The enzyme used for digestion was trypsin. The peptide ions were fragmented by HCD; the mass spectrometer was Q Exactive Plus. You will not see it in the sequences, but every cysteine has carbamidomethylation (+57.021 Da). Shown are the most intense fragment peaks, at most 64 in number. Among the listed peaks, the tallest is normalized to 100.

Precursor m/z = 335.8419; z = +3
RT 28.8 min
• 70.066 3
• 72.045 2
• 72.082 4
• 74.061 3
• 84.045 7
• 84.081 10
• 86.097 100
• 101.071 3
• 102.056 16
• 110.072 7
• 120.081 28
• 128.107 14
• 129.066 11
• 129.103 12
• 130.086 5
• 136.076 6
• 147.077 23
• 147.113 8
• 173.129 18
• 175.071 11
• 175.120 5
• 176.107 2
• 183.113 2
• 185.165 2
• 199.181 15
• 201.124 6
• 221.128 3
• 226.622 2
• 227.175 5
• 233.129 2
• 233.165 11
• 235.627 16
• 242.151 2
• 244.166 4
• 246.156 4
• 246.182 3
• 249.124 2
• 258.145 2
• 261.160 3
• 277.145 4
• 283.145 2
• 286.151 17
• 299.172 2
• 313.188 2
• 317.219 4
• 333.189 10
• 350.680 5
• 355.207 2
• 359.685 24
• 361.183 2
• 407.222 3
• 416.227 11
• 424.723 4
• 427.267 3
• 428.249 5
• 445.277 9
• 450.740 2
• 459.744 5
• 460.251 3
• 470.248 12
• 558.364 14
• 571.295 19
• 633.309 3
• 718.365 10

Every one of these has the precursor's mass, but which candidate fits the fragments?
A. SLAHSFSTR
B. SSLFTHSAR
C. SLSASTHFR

Best fit: B
Counting the matched b and y ions gives 3 for A, 12 for B and 5 for C.

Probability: 99%
Marked peaks:
  175.120 y1
  246.156 y2
  333.189 y3
  470.248 y4
  235.627 y4++
  571.295 y5
  286.151 y5++
  718.365 y6
  359.685 y6++
  416.227 y7++
  459.744 y8++
  175.071 b2
  226.622 y4-H2O++
  277.145 y5-H2O++
  350.680 y6-H2O++
  407.222 y7-H2O++
  450.740 y8-H2O++
  147.077 a2
  173.129 int. SL-CO
  183.113 int. SL-H2O
  201.124 int. SL
  221.128 int. FT-CO
  233.165 int. LF-CO
  249.124 int. FT
  261.160 int. LF
  74.061 imm(T)
  86.097 imm(L/I)
  110.072 imm(H)
  120.081 imm(F)